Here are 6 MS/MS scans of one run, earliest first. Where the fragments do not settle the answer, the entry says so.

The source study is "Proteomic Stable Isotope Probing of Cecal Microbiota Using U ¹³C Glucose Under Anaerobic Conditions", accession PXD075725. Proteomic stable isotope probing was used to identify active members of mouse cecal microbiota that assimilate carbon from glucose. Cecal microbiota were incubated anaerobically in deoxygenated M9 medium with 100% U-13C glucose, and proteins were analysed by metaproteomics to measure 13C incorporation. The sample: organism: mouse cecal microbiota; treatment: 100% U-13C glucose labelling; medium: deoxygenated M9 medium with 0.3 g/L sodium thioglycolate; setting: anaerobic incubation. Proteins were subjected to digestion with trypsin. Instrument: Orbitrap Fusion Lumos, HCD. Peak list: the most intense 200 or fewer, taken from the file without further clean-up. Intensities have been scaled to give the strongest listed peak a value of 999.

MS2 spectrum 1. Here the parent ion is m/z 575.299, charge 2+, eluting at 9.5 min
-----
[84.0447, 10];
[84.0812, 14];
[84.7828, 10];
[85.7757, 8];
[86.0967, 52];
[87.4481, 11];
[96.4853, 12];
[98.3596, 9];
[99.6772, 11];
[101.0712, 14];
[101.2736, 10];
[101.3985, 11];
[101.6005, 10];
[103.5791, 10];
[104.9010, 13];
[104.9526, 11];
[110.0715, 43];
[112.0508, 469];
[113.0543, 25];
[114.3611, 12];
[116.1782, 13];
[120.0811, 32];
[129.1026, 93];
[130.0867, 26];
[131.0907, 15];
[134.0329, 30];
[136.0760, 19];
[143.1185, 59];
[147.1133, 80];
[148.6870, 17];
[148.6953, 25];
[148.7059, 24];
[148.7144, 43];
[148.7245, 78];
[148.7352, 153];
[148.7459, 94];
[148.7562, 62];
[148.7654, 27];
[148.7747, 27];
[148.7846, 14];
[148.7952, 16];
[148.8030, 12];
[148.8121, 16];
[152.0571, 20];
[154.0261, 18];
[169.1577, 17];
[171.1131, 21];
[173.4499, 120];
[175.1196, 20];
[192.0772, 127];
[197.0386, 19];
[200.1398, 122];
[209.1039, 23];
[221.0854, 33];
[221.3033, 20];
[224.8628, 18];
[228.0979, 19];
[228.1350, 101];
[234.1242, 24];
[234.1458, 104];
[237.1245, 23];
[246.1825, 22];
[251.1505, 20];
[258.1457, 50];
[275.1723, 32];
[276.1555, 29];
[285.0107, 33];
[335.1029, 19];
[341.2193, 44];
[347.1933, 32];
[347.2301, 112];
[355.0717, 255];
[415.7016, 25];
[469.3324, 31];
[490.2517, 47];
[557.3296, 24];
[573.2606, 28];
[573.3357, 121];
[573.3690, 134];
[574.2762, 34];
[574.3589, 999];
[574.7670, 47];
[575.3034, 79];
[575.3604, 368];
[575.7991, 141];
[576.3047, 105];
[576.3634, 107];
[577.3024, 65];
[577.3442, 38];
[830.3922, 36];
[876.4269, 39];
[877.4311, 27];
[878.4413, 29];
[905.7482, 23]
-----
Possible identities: unassigned

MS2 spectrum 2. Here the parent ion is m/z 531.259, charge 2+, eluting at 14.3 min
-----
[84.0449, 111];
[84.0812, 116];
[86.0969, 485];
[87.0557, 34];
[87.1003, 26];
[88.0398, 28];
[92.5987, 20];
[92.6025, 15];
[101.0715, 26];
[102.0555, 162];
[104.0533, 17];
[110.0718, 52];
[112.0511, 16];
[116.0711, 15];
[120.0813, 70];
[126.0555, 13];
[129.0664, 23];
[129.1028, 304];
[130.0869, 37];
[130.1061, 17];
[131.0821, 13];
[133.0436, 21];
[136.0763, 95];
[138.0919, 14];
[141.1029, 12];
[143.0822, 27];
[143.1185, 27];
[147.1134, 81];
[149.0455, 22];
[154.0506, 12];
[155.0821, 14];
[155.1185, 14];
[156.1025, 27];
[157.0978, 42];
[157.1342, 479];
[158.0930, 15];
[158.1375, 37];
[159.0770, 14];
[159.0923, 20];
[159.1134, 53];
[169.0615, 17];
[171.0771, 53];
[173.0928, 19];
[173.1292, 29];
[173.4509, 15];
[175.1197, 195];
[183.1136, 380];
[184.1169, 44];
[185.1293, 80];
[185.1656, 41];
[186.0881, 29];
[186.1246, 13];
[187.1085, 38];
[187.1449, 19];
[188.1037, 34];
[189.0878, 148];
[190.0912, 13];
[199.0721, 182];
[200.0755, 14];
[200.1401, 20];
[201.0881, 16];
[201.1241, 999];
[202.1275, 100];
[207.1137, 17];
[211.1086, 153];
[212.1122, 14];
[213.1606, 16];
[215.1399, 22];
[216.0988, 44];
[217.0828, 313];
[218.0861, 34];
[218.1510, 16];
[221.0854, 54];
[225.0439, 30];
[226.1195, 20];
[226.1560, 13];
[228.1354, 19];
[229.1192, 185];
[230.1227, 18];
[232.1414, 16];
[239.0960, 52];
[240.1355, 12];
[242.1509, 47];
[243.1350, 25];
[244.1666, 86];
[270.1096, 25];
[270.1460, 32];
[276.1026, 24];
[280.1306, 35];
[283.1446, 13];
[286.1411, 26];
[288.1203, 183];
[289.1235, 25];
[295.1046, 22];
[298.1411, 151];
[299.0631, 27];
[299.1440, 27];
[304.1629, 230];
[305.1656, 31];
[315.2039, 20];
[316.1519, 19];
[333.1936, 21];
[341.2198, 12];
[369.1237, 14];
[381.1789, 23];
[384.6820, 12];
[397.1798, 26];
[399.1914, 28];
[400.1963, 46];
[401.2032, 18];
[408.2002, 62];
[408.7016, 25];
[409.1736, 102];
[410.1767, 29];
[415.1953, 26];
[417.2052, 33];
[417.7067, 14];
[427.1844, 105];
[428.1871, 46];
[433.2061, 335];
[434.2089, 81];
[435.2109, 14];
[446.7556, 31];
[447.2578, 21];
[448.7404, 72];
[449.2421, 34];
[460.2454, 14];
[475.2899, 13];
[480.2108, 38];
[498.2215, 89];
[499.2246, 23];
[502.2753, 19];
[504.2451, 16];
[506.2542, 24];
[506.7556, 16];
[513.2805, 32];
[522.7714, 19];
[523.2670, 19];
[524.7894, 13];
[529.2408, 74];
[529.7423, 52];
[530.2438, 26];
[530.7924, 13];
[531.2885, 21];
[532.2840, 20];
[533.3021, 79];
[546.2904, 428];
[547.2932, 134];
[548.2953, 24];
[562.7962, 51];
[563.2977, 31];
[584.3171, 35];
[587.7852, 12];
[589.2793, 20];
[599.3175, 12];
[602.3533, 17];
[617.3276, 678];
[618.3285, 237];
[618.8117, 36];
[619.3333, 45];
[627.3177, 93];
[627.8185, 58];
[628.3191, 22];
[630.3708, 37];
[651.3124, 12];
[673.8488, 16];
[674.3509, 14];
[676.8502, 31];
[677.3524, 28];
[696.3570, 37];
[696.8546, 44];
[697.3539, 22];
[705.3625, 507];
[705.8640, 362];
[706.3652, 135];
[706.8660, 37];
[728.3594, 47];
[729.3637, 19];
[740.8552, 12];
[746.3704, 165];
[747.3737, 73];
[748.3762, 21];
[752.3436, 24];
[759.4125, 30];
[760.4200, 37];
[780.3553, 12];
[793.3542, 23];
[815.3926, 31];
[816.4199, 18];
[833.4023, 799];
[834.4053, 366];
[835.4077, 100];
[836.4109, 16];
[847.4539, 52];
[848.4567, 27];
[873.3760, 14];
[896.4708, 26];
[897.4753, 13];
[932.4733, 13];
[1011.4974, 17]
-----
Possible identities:
1. EVSEALEER 99%
Stretches of unproven order: none
Marked peaks: 175.1197 (y1); 304.1629 (y2); 433.2061 (y3); 546.2904 (y4); 617.3276 (y5); 746.3704 (y6); 833.4023 (y7); 417.2052 (y7++); 932.4733 (y8); 229.1192 (b2); 316.1519 (b3); 158.0930 (y1-NH3); 415.1953 (y3-H2O); 599.3175 (y5-H2O); 728.3594 (y6-H2O); 815.3926 (y7-H2O); 408.2002 (y7-H2O++); 211.1086 (b2-H2O); 298.1411 (b3-H2O); 427.1844 (b4-H2O); 498.2215 (b5-H2O); 102.0555 (a1); 201.1241 (a2); 157.1342 (int. AL-CO); 159.1134 (int. VS-CO); 173.0928 (int. EA-CO); 185.1293 (int. AL); 187.1085 (int. VS); 189.0878 (int. SE-CO); 199.0721 (int. SE-H2O); 201.0881 (int. EA); 215.1399 (int. LE-CO); 217.0828 (int. SE); 243.1350 (int. LE); 270.1096 (int. SEA-H2O); 288.1203 (int. SEA); 401.2032 (int. SEAL); 84.0449 (immonium E-H2O); 86.0969 (immonium L/I); 87.1003 (immonium L/I isotope); 158.1375 (int. AL-CO isotope); 190.0912 (int. SE-CO isotope); 200.0755 (int. SE-H2O isotope); 202.1275 (a2 isotope); 212.1122 (b2-H2O isotope); 218.0861 (int. SE isotope); 230.1227 (b2 isotope); 289.1235 (int. SEA isotope); 299.1440 (b3-H2O isotope); 305.1656 (y2 isotope); 408.7016 (y7-H2O++ isotope); 417.7067 (y7++ isotope); 428.1871 (b4-H2O isotope); 434.2089 (y3 isotope); 435.2109 (y3 2nd isotope); 499.2246 (b5-H2O isotope); 547.2932 (y4 isotope); 548.2953 (y4 2nd isotope); 618.3285 (y5 isotope); 619.3333 (y5 2nd isotope); 729.3637 (y6-H2O isotope); 747.3737 (y6 isotope); 748.3762 (y6 2nd isotope); 834.4053 (y7 isotope); 835.4077 (y7 2nd isotope); 836.4109 (y7 3rd isotope)

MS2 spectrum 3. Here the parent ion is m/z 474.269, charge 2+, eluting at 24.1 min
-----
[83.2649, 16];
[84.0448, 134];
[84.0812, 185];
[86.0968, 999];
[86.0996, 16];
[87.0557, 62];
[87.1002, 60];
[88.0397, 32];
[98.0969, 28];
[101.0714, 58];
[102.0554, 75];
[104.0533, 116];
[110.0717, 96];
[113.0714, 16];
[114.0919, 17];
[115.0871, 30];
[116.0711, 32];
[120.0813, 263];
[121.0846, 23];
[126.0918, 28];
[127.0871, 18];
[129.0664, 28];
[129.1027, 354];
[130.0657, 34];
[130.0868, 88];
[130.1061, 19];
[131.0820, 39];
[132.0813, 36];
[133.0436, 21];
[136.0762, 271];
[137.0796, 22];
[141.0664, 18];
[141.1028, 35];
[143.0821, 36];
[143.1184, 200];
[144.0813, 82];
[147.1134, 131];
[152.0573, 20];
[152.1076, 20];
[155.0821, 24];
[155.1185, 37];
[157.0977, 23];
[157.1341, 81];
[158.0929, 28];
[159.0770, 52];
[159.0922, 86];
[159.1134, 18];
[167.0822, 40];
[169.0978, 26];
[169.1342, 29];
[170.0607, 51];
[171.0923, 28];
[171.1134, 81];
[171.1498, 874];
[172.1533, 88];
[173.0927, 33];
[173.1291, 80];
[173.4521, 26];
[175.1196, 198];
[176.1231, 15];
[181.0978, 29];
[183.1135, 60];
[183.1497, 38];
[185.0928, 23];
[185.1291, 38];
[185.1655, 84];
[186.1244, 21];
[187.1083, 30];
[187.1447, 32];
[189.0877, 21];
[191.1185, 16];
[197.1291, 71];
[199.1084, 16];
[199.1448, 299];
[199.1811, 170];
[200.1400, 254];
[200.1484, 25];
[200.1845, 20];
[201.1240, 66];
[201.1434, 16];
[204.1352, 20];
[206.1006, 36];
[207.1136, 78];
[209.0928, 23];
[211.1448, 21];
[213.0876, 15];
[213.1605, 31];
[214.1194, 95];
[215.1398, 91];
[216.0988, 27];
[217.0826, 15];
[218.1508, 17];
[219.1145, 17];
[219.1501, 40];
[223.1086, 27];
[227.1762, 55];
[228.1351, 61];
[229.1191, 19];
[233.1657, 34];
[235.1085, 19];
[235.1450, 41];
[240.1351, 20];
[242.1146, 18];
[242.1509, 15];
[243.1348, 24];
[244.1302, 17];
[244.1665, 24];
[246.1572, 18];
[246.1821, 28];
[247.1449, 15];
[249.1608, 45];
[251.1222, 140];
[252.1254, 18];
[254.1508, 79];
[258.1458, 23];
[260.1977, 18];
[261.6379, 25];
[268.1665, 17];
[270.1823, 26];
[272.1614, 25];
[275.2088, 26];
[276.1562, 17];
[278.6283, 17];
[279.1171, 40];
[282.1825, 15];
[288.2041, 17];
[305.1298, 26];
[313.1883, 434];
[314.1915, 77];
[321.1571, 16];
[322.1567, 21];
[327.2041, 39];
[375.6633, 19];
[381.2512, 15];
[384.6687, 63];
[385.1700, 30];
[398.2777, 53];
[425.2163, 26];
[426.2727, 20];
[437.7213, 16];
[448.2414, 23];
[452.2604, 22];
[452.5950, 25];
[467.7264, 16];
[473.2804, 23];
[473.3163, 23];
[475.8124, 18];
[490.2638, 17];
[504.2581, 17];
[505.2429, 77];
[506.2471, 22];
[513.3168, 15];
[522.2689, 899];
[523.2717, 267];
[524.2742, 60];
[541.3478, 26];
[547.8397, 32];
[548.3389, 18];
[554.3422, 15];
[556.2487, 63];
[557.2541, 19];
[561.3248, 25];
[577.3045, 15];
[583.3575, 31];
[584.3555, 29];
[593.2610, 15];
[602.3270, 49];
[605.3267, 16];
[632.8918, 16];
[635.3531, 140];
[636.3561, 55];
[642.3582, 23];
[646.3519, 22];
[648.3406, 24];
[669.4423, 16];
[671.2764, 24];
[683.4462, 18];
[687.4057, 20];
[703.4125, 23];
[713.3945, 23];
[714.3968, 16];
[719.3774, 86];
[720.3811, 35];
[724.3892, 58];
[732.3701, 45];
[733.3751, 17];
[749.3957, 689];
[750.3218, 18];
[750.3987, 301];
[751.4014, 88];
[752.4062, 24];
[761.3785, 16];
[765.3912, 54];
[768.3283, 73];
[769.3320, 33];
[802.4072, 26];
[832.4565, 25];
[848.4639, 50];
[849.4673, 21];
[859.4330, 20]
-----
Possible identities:
1. VVNIPSYR 95%
Stretches of unproven order: S6-Y7
Marked peaks: 175.1196 (y1); 425.2163 (y3); 522.2689 (y4); 261.6379 (y4++); 635.3531 (y5); 749.3957 (y6); 848.4639 (y7); 199.1448 (b2); 313.1883 (b3); 426.2727 (b4); 158.0929 (y1-NH3); 321.1571 (y2-NH3); 504.2581 (y4-H2O); 505.2429 (y4-NH3); 732.3701 (y6-NH3); 171.1498 (a2); 398.2777 (a4); 157.0977 (int. PS-CO); 167.0822 (int. PS-H2O); 183.1497 (int. IP-CO); 185.0928 (int. PS); 186.1244 (int. VN-CO); 200.1400 (int. NI-CO); 211.1448 (int. IP); 214.1194 (int. VN); 228.1351 (int. NI); 327.2041 (int. VNI); 86.0968 (immonium L/I); 87.0557 (immonium N); 136.0762 (immonium Y); 87.1002 (immonium L/I isotope); 137.0796 (immonium Y isotope); 172.1533 (a2 isotope); 176.1231 (y1 isotope); 200.1484 (b2 isotope); 314.1915 (b3 isotope); 506.2471 (y4-NH3 isotope); 523.2717 (y4 isotope); 524.2742 (y4 2nd isotope); 636.3561 (y5 isotope); 733.3751 (y6-NH3 isotope); 750.3987 (y6 isotope); 751.4014 (y6 2nd isotope); 752.4062 (y6 3rd isotope); 849.4673 (y7 isotope)
Apparently also in the isolation window: ILAAAMVEK (2+), giving 147.1134 (y1); 227.1762 (b2); 276.1562 (y2); 577.3045 (y5); 648.3406 (y6); 719.3774 (y7); 832.4565 (y8)

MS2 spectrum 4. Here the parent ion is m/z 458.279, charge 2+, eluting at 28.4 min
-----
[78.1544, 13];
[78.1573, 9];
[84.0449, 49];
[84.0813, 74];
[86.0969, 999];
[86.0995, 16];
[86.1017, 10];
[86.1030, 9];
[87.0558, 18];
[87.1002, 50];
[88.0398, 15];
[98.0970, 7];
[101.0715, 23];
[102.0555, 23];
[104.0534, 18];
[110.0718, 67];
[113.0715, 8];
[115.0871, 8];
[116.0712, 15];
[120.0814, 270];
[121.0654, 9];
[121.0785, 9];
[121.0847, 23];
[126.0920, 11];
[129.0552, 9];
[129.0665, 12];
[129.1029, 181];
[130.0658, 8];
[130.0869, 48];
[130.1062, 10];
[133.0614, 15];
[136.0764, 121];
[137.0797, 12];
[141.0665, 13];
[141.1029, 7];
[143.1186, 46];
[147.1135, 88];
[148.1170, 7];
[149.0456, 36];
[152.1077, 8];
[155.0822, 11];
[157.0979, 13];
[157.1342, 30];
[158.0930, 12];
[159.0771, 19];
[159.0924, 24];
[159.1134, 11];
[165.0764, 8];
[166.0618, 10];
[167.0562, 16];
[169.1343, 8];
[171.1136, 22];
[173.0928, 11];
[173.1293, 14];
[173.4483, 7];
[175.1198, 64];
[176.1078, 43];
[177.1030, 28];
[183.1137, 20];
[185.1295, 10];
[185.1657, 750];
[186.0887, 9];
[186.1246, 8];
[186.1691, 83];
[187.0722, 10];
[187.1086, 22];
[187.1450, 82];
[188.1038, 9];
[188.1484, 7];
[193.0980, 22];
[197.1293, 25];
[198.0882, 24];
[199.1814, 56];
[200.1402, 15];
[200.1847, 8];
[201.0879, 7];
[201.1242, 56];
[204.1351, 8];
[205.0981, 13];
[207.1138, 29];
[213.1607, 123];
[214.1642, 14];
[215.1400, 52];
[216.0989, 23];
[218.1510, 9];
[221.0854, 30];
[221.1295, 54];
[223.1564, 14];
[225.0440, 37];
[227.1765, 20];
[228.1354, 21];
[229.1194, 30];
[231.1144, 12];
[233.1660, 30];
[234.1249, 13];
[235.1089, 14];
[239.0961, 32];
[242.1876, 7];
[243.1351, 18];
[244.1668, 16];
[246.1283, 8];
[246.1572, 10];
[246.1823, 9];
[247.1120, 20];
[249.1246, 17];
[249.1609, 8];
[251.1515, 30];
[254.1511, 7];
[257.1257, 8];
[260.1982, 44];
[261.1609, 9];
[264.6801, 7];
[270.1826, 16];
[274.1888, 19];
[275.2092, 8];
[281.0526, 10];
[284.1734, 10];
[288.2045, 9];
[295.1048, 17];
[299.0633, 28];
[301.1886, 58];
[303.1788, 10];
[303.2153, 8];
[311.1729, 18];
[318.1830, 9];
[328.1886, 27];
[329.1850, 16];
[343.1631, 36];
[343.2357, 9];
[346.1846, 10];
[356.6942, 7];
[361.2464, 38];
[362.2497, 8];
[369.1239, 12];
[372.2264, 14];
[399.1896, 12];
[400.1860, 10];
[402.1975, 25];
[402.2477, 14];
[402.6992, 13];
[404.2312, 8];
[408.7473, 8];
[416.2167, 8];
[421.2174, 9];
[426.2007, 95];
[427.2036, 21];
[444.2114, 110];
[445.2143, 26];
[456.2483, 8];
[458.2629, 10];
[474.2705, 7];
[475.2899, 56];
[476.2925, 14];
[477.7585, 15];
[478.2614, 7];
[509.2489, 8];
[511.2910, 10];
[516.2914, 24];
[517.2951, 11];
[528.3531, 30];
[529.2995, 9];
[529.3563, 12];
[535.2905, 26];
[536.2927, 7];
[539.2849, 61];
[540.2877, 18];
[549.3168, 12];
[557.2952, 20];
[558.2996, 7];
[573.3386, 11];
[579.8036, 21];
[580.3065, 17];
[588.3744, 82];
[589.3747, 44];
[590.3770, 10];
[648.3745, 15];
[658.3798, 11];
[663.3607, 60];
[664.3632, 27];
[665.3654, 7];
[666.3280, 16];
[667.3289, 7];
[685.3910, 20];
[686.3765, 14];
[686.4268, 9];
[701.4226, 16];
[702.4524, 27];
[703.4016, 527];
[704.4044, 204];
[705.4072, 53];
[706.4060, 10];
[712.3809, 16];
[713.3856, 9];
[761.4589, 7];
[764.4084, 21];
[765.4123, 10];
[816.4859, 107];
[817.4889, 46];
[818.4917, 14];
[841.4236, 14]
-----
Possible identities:
1. VIDINTIK 95%
Stretches of unproven order: none
Marked peaks: 147.1135 (y1); 260.1982 (y2); 361.2464 (y3); 475.2899 (y4); 588.3744 (y5); 703.4016 (y6); 816.4859 (y7); 408.7473 (y7++); 213.1607 (b2); 328.1886 (b3); 129.1029 (y1-H2O); 130.0869 (y1-NH3); 242.1876 (y2-H2O); 343.2357 (y3-H2O); 685.3910 (y6-H2O); 686.3765 (y6-NH3); 185.1657 (a2); 187.1450 (int. TI-CO); 188.1038 (int. NT-CO); 197.1293 (int. TI-H2O); 198.0882 (int. NT-H2O); 200.1402 (int. IN-CO); 201.1242 (int. ID-CO); 215.1400 (int. TI); 216.0989 (int. NT); 228.1354 (int. IN); 229.1194 (int. ID); 311.1729 (int. INT-H2O); 329.1850 (int. INT); 343.1631 (int. DIN); 444.2114 (int. DINT); 456.2483 (int. IDIN); 84.0813 (immonium K-NH3); 86.0969 (immonium L/I); 87.0558 (immonium N); 88.0398 (immonium D); 130.1062 (y1-H2O isotope); 148.1170 (y1 isotope); 186.1691 (a2 isotope); 188.1484 (int. TI-CO isotope); 214.1642 (b2 isotope); 362.2497 (y3 isotope); 445.2143 (int. DINT isotope); 476.2925 (y4 isotope); 589.3747 (y5 isotope); 590.3770 (y5 2nd isotope); 704.4044 (y6 isotope); 705.4072 (y6 2nd isotope); 706.4060 (y6 3rd isotope); 817.4889 (y7 isotope); 818.4917 (y7 2nd isotope)

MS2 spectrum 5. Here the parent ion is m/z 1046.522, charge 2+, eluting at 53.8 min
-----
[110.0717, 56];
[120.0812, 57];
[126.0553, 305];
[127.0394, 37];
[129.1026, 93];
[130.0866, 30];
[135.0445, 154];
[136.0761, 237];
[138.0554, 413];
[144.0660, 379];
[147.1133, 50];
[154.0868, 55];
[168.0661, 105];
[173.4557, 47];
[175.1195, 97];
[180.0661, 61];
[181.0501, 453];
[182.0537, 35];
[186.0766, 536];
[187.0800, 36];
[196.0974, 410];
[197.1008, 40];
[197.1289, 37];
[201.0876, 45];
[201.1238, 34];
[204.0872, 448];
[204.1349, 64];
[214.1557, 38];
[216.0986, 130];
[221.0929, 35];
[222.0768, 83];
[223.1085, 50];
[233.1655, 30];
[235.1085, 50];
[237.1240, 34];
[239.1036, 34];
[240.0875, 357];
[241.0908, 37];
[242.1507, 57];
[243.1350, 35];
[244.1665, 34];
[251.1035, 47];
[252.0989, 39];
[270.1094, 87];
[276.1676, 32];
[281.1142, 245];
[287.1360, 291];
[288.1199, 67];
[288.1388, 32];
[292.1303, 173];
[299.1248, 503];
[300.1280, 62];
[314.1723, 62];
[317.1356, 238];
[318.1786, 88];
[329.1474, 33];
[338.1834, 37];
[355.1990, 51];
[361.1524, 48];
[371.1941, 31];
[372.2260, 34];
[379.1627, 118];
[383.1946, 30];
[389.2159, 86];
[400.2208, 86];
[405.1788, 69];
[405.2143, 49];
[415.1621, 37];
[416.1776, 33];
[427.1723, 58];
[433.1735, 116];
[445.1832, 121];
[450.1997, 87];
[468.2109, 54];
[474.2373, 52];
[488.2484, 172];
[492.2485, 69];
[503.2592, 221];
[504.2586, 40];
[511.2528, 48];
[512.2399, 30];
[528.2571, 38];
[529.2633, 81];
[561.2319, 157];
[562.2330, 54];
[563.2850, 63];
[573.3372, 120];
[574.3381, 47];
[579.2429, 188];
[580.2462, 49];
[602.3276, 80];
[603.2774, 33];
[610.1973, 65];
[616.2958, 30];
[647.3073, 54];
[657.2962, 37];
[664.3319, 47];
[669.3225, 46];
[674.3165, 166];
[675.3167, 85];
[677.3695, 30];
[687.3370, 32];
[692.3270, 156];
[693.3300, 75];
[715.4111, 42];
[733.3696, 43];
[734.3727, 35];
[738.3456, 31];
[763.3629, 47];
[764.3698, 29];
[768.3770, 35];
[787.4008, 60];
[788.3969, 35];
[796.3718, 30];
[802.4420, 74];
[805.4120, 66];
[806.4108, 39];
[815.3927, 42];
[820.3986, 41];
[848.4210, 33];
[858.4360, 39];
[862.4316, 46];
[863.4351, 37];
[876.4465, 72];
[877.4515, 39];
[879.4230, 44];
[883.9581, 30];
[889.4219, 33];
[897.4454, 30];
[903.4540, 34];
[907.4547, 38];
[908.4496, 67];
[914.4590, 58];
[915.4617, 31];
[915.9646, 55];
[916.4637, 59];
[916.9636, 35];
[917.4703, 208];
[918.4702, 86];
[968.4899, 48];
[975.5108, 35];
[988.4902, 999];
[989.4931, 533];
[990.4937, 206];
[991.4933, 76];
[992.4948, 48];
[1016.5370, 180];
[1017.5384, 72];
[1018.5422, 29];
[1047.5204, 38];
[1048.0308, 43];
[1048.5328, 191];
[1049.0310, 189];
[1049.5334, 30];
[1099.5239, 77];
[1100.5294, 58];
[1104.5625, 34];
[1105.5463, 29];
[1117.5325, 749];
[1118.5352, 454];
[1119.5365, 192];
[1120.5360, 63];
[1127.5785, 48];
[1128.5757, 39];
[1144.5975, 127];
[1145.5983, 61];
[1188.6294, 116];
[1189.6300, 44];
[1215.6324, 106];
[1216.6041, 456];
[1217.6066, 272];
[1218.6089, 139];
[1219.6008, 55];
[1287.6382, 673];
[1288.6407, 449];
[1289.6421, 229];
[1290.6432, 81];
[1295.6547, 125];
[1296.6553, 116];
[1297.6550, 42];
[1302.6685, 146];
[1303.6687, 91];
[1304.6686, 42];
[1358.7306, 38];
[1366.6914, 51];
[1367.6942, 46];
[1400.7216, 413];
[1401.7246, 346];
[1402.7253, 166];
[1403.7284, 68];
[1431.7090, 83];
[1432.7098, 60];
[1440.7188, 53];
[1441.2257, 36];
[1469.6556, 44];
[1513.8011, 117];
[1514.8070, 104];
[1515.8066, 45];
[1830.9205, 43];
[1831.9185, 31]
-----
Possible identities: unidentified

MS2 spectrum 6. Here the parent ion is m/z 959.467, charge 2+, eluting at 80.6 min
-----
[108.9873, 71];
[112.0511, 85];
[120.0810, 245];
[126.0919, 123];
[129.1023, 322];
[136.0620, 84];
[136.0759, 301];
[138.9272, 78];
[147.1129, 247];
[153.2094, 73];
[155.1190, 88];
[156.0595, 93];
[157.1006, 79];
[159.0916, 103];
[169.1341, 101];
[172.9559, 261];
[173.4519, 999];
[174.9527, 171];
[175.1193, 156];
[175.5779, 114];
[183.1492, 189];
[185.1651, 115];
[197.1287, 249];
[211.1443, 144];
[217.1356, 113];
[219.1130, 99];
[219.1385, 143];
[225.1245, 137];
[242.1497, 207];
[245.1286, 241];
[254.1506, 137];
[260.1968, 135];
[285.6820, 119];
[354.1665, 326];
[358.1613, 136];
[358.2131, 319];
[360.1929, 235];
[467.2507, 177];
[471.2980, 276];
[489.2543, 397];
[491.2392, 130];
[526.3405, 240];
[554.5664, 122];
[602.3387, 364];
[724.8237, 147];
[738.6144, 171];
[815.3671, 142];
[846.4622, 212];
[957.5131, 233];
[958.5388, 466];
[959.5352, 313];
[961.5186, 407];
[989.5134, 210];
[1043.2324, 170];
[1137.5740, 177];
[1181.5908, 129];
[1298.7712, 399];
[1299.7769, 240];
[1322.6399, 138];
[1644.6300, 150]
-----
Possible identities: no peptide assigned